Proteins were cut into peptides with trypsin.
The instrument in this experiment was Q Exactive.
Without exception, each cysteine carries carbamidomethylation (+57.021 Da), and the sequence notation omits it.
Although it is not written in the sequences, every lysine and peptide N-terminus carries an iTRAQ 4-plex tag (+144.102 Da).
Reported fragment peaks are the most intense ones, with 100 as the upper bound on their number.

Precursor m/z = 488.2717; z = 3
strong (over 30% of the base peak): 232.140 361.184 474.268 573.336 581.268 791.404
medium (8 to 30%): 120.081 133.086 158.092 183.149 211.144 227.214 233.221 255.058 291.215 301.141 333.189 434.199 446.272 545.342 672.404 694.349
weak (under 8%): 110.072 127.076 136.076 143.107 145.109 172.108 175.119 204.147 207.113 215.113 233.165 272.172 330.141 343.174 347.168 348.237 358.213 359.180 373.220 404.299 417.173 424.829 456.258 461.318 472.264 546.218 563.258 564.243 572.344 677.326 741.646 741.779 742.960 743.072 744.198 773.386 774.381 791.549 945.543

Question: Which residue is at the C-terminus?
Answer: Arginine (R).

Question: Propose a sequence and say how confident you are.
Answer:
1. SEIVVPLFSDGR, 0.99

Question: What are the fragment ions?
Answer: {"imm(F)": 120.081, "cleaved tag": 145.109, "y1-NH3": 158.092, "y1": 175.119, "internal PL-CO": 183.149, "a1": 204.147, "internal PL": 211.144, "y2-NH3": 215.113, "b1": 232.140, "y3-NH3": 330.141, "a2": 333.189, "b2-H2O": 343.174, "y3": 347.168, "internal PLF": 358.213, "b2": 361.184, "y4-NH3": 417.173, "y4": 434.199, "a3": 446.272, "b3-H2O": 456.258, "b3": 474.268, "a4": 545.342, "y5-H2O": 563.258, "y5-NH3": 564.243, "b4": 573.336, "y5": 581.268, "b5": 672.404, "y6-NH3": 677.326, "y6": 694.349, "y7-H2O": 773.386, "y7-NH3": 774.381, "y7": 791.404}

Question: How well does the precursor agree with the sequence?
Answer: Error in ppm: -1.1 (calculated m/z 488.2723).

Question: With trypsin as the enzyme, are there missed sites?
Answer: There are none.

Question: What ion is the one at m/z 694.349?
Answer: That peak, m/z 694.349, is y6: the last 6 residues (LFSDGR), charge 1+.